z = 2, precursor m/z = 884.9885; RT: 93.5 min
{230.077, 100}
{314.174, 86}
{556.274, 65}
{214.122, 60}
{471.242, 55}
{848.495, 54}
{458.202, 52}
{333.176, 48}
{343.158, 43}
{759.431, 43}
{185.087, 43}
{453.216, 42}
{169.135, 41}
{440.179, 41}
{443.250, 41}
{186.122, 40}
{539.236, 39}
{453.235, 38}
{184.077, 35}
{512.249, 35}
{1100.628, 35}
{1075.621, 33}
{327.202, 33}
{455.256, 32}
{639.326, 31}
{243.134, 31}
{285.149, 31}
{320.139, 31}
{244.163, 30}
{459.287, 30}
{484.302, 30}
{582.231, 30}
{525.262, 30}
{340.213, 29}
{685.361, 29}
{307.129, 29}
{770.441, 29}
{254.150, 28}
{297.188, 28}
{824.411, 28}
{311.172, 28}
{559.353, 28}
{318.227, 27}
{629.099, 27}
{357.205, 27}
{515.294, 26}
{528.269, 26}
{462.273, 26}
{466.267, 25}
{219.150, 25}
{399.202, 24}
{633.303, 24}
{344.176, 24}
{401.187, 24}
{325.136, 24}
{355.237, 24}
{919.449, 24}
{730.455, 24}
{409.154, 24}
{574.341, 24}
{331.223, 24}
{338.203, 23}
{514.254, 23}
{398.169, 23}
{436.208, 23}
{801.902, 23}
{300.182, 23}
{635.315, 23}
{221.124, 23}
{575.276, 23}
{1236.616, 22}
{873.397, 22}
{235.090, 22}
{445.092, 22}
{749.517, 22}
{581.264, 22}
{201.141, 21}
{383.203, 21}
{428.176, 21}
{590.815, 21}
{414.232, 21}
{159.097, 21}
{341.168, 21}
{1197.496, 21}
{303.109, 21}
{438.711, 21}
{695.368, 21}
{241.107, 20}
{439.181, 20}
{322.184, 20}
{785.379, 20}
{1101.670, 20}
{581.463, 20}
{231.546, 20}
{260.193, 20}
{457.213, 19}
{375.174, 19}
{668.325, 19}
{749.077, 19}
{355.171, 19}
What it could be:
1. DGGLNVIQLETAVGAAIK: 0.50
Observed mass: 1767.962 Da
Fragment ions:
230.077 b3
556.274 b6
343.158 b4
440.179 b5-NH3
539.236 b6-NH3
1100.628 y11
459.287 y5
730.455 y8
260.193 y2
457.213 b5

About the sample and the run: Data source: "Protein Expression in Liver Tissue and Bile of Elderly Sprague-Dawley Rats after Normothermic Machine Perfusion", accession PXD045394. In terms of species, the sample is from Rattus norvegicus. Liver tissue homogenized and lyophilized; bile after 6 h perfusion; FASP digestion and desalting; nanoHPLC (UltiMate 3000) coupled to ESI-QTOF Impact II; ProteinScape label-free quantification, emPAI for bile. Experimental condition: strain: Sprague-Dawley; material: liver tissue. enzyme=trypsin. Data acquired on impact II.